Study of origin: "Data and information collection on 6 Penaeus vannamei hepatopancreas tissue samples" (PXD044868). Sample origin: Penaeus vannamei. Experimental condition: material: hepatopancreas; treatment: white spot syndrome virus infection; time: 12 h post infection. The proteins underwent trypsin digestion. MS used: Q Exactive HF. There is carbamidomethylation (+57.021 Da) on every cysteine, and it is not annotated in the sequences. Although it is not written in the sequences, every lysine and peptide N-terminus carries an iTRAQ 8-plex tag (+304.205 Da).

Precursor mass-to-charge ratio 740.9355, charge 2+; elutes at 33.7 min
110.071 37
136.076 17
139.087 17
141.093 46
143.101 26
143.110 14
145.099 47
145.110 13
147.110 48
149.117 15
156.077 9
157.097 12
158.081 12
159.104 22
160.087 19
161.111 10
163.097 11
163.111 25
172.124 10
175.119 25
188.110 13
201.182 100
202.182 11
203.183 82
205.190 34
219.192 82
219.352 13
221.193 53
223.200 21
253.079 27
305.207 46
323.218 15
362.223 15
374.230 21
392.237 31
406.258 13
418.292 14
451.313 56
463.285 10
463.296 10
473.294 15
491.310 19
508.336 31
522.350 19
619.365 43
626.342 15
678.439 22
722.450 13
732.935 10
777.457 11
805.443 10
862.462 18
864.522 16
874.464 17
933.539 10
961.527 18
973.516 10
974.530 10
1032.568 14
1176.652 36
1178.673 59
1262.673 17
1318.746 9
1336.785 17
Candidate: TGYTFVGK
Posterior probability: 0.75
Assigned peaks:
110.071 37 unassigned
136.076 17 imm(Y)
139.087 17 unassigned
141.093 46 unassigned
143.101 26 unassigned
143.110 14 unassigned
145.099 47 unassigned
145.110 13 unassigned
147.110 48 unassigned
149.117 15 unassigned
156.077 9 unassigned
157.097 12 unassigned
158.081 12 unassigned
159.104 22 unassigned
160.087 19 unassigned
161.111 10 unassigned
163.097 11 unassigned
163.111 25 unassigned
172.124 10 unassigned
175.119 25 unassigned
188.110 13 unassigned
201.182 100 unassigned
202.182 11 unassigned
203.183 82 unassigned
205.190 34 unassigned
219.192 82 unassigned
219.352 13 unassigned
221.193 53 unassigned
223.200 21 unassigned
253.079 27 unassigned
305.207 46 unassigned
323.218 15 unassigned
362.223 15 unassigned
374.230 21 unassigned
392.237 31 unassigned
406.258 13 b1
418.292 14 unassigned
451.313 56 y1
463.285 10 b2
463.296 10 unassigned
473.294 15 unassigned
491.310 19 y2-NH3
508.336 31 y2
522.350 19 unassigned
619.365 43 unassigned
626.342 15 b3
678.439 22 unassigned
722.450 13 unassigned
732.935 10 unassigned
777.457 11 unassigned
805.443 10 unassigned
862.462 18 unassigned
864.522 16 unassigned
874.464 17 b5
933.539 10 unassigned
961.527 18 unassigned
973.516 10 b6
974.530 10 unassigned
1032.568 14 unassigned
1176.652 36 unassigned
1178.673 59 unassigned
1262.673 17 unassigned
1318.746 9 unassigned
1336.785 17 unassigned